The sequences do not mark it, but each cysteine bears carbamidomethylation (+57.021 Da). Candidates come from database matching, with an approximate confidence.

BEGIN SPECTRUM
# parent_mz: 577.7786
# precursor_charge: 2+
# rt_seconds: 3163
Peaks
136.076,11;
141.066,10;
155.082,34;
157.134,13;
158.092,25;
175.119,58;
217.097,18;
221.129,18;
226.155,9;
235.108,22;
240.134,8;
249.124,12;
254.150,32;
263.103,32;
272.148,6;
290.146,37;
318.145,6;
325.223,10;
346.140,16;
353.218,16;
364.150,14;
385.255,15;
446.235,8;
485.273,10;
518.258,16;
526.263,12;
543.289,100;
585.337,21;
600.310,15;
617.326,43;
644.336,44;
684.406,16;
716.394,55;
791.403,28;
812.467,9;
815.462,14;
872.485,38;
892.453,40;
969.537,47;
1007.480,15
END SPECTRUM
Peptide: FDTFTPAAER (99%)
Modified residues: none | Molecular formula: C52H75N13O17 | Precursor mass error: +2.0 ppm | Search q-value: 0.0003 | Protein match: Zeaxanthin epoxidase, chloroplastic (KK1_013156, A0A151TIF9) | Location: 173-182 | Species: Cajanus cajan | Measured neutral mass: 1153.543 Da | Stretches of unproven order: A7-E9
Explained peaks: y1-NH3 158.092 | y1 175.119 | TF-CO internal 221.129 | a2 235.108 | PAA internal 240.134 | TF internal 249.124 | b2 263.103 | y5²⁺ 272.148 | b3-H2O 346.140 | b3 364.150 | y4 446.235 | y5-NH3 526.263 | y5 543.289 | y6 644.336 | y7 791.403 | y8 892.453 | y9 1007.480
Probable second peptide in the scan: NAPGVVVIDDR (2+, m/z 577.81): y2 290.146 | y4 518.258 | y5 617.326 | y6 716.394 | y7 815.462 | y8 872.485 | y9 969.537

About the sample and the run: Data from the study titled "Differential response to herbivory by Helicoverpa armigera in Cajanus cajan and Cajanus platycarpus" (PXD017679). Organism(s): Cajanus cajan. Sample conditions: material: leaf. Protein digestion was performed with trypsin. Measurements were performed with Q Exactive HF as the instrument.